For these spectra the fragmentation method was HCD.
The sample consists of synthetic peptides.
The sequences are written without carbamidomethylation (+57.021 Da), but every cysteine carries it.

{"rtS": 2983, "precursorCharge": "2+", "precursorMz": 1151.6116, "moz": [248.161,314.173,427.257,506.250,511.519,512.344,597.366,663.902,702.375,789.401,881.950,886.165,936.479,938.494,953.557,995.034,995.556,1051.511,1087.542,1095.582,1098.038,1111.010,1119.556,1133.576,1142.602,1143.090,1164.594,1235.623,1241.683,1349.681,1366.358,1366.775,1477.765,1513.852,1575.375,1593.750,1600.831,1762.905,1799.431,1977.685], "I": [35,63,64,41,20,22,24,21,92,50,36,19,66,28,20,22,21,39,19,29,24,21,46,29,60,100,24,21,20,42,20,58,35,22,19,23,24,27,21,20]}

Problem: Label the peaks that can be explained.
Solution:
m/z 248.16: y2
m/z 314.17: b3
m/z 427.26: b4
m/z 506.25: y4
m/z 597.37: b6
m/z 702.38: y6
m/z 789.40: y7
m/z 881.95: y16++
m/z 936.48: y8
m/z 938.49: y17++
m/z 953.56: b9
m/z 995.03: y18++
m/z 1051.51: y9
m/z 1142.60: prec-H2O++
m/z 1143.09: prec-NH3++
m/z 1164.59: y10
m/z 1235.62: y11
m/z 1349.68: y12
m/z 1366.78: b13
m/z 1477.77: y13
m/z 1513.85: b14
m/z 1600.83: b15
m/z 1762.91: y16

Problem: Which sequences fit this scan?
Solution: IAELLGLDKNALDFSPVEETK - 99%